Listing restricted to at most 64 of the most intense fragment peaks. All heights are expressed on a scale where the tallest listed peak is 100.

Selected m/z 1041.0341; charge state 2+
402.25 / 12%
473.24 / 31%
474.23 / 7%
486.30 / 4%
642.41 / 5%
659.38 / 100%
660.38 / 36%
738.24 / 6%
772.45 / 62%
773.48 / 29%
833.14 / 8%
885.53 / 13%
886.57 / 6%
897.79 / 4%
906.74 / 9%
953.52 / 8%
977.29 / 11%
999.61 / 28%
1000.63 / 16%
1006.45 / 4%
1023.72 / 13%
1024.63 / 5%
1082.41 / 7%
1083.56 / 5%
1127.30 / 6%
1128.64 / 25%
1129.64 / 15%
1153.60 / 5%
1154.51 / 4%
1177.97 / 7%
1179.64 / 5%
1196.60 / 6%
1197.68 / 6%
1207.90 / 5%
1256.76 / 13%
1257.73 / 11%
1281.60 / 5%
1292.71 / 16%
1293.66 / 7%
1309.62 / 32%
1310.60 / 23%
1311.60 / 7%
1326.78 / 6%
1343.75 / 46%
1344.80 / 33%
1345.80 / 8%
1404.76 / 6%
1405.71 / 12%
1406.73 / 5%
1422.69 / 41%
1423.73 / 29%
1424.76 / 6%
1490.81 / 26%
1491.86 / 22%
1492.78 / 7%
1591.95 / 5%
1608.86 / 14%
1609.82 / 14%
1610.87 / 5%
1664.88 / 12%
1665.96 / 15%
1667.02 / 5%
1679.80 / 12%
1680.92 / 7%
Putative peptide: LGVFC[+71.0371]FSQENIIWANLR - 0.90
Modified residues: propionamide on C5 | Calculated monoisotopic mass: 2080.0564 Da | Error: -1.3 ppm | Share of listed intensity explained: 87% | Cleavages seen: 12 of 16 | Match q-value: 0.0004 | Protein match: Cartilage oligomeric matrix protein (COMP, P49747) | Species: Homo sapiens | Neutral mass: 2080.054 Da | Residues whose order the peaks leave open: L1-V3, N15-R17
What each peak is: y3 at 402.25; y4 at 473.24; y5 at 659.38; y6 at 772.45; y7 at 885.53; y8 at 999.61; y9 at 1128.64; y10 at 1256.76; y11 at 1343.75; y12 at 1490.81; y13 at 1664.88; y13^2 at 833.14; y14^2 at 906.74; b8 at 953.52; b9 at 1082.41; b10 at 1196.60; b11 at 1309.62; b12 at 1422.69; b13 at 1608.86; b14 at 1679.80; y5-17 at 642.41; y11-17 at 1326.78; b10-17 at 1179.64; b11-17 at 1292.71; b12-18 at 1404.76; b12-17 at 1405.71; a11 at 1281.60; y4 13C at 474.23; y5 13C at 660.38; y6 13C at 773.48; y7 13C at 886.57; y8 13C at 1000.63; b9 13C at 1083.56; y9 13C at 1129.64; y10 13C at 1257.73; b11-17 13C at 1293.66; b11 13C at 1310.60; y11 13C at 1344.80; b12-17 13C at 1406.73; b12 13C at 1423.73; y12 13C at 1491.86; b13 13C at 1609.82; y13 13C at 1665.96; b14 13C at 1680.92

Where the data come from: This sample is of Homo sapiens origin. Sample details: clinical group: herniated disc. Digestion of the proteins employed trypsin. Instrument: LTQ Orbitrap Velos (fragmentation by CID). Fragments were measured at unit resolution, so match them within 0.5 m/z.